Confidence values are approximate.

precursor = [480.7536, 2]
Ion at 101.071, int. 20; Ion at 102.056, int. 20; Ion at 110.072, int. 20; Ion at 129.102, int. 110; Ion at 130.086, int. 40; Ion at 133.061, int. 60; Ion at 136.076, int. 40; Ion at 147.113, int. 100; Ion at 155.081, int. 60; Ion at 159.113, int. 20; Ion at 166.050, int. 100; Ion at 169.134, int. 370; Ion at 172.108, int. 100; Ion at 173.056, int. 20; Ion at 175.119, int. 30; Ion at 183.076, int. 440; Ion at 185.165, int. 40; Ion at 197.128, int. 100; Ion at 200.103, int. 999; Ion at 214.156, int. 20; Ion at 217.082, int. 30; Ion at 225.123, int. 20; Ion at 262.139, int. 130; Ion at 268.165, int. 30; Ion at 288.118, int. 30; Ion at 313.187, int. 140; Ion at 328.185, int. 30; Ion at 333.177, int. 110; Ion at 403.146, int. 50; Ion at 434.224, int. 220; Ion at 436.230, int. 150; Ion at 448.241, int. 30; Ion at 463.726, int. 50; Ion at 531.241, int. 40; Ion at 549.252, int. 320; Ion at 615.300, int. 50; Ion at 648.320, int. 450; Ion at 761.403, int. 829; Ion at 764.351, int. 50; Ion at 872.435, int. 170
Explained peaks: 101.071: immonium Q; 129.102: y1-H2O; 130.086: y1-NH3; 147.113: y1; 172.108: a2; 183.076: b2-NH3; 200.103: b2; 217.082: int. DT; 262.139: y2; 288.118: int. DTA; 313.187: b3; 328.185: int. LVD; 333.177: y3; 403.146: int. DTAD; 434.224: y4; 436.230: y8-H2O 2+; 531.241: y5-H2O; 549.252: y5; 648.320: y6; 761.403: y7; 872.435: y8-NH3
First choice: AQLVDTADK
Certainty: 0.99
Modifications: none; Chemical formula: C40H69N11O16; Calculated monoisotopic mass: 959.4924 Da; Mass error: +0.3 ppm; Cleavages seen: 7 of 8; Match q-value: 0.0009; Neutral mass: 959.493 Da; Residues whose order the peaks leave open: A1-Q2

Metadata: This one is from Mus musculus. Sample conditions: material: brain. Protease for the digest: trypsin. Data were collected on Q Exactive.